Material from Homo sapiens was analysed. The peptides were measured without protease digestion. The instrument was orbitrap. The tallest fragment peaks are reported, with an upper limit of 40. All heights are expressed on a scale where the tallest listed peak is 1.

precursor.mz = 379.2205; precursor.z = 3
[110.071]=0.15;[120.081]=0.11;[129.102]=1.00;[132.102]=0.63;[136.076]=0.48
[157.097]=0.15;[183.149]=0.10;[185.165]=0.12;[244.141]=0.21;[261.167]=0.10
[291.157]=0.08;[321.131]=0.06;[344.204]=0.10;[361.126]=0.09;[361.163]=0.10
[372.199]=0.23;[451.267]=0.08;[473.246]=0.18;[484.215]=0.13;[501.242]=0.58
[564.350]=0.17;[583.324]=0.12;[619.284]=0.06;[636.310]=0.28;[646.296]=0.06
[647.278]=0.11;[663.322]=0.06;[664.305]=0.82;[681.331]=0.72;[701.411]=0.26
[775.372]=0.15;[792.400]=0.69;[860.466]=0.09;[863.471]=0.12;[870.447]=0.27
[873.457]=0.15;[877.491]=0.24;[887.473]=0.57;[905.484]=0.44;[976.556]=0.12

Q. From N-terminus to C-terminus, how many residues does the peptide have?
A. The peptide is 9 residues long.

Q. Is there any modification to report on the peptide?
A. No reportable modification.

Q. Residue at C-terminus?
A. Leucine or isoleucine [L/I].

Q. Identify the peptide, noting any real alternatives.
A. {"RSQEYKIVL": "firm"}

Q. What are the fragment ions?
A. 132.102 y1 | 136.076 imm Y | 244.141 b2 | 344.204 a3 | 372.199 b3 | 473.246 a4 | 484.215 b4-17 | 501.242 b4 | 636.310 a5 | 646.296 b5-18 | 647.278 b5-17 | 664.305 b5 | 775.372 b6-17 | 792.400 b6 | 877.491 a7 | 887.473 b7-18 | 905.484 b7

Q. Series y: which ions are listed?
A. y1.

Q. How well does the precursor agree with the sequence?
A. Calculated m/z: 379.2205; error: 0.0 ppm.